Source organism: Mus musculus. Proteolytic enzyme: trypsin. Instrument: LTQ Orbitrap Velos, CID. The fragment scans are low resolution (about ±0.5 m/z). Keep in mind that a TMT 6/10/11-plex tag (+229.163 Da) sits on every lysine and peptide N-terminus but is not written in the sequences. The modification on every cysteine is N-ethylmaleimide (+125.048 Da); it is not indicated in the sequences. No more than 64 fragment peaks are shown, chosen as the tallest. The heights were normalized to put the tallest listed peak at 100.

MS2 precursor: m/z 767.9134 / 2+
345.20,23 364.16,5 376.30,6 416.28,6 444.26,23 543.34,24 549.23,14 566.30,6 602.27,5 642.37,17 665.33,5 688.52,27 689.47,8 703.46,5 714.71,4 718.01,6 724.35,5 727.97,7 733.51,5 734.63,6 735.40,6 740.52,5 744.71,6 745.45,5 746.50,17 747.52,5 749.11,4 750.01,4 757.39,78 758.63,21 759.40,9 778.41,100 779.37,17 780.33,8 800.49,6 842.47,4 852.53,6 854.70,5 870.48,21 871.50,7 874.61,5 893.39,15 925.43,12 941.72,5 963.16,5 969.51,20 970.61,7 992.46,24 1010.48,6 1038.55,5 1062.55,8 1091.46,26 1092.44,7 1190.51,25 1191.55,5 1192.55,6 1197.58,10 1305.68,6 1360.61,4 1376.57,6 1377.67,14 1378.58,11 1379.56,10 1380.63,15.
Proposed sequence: DVVVDLVCYR
Match probability: 99%
Modifications: only the fixed ones | Molecular formula: C66[13C]4H112N15[15N]O20S | Calculated monoisotopic mass: 1533.8064 Da | Cleavages seen: 9 of 9 | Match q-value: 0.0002
Explained peaks:
mz,ion
778.41,y5
757.39,b5
1091.46,y8
1190.51,y9
543.34,b3
992.46,y7
345.20,b1
444.26,b2
870.48,b6
969.51,b7
779.37,y5 isotope
642.37,b4
893.39,y6
549.23,y3-NH3
1197.58,b8
970.61,b7 isotope
1092.44,y8 isotope
871.50,b6 isotope
852.53,b6-H2O
416.28,a2
566.30,y3
1191.55,y9 isotope
665.33,y4
1360.61,b9
842.47,a6